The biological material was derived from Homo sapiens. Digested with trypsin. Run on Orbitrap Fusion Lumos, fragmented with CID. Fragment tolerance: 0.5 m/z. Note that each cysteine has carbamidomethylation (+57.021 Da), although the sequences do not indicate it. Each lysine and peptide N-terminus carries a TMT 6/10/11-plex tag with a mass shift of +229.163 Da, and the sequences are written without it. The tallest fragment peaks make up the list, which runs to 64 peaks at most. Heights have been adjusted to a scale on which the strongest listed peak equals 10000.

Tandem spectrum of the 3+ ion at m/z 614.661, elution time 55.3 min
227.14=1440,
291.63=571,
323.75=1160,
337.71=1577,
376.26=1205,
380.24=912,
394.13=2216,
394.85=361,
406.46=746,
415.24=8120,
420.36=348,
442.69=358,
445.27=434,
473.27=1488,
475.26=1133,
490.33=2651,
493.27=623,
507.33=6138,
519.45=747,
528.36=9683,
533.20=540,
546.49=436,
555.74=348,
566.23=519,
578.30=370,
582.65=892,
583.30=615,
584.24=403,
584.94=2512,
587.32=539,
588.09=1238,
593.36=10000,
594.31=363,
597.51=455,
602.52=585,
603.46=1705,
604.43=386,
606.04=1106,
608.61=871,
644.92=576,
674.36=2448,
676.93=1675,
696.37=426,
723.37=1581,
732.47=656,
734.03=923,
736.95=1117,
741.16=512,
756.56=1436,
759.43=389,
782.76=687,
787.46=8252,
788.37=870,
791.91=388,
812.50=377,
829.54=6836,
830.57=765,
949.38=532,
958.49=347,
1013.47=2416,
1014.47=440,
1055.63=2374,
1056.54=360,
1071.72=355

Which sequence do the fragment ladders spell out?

The precursor at m/z 614.661, charge 3+, has a neutral mass of 1840.961 Da.

Beginning at water plus a proton (19.018), read the y ions from the C-terminus:
y1 376.26: +357.24 = K(+229.16)
y2 490.33: +114.07 = N
y3 603.46: +113.13 = L/I
y4 732.47: +129.01 = E
y5 829.54: +97.07 = P
y6 958.49: +128.95 = E
y7 1055.63: +97.14 = P
From the last y ion to the intact peptide (MH+): 786.34 = residues left unassigned

Start at 1.007 (a proton) and follow the b series from the N-terminus:
b? 674.36: +673.35 = a gap that could be K(+229.16) + S, after taking off the terminal +229.16
b? 787.46: +113.10 = L/I
b? 1013.47: +226.01 = a gap that could be E + P, or L/I + L/I

These singly charged ions give only part of the sequence: [673.35 Da]LPEPELNK. L stands for leucine or isoleucine, which have the same mass.

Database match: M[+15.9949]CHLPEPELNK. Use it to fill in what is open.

- [+229.1629]-M[+15.9949]C[+57.0215]H: calculated 673.288, observed 673.35
Its calculated mass is 1840.958 Da, and the precursor gives 1840.961.

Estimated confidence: near certain
Fragment ions: 337.71 (b3++), 376.26 (y1), 394.13 (b4++), 415.24 (y5++), 442.69 (b5++), 473.27 (y2-NH3), 490.33 (y2), 507.33 (b6++), 528.36 (y7++), 555.74 (b7++), 584.94 (y8++), 603.46 (y3), 604.43 (y3 isotope), 674.36 (b3), 676.93 (b9++), 732.47 (y4), 734.03 (b10++), 759.43 (a4), 787.46 (b4), 788.37 (b4 isotope), 812.50 (y5-NH3), 829.54 (y5), 830.57 (y5 isotope), 958.49 (y6), 1013.47 (b6), 1014.47 (b6 isotope), 1055.63 (y7), 1056.54 (y7 isotope)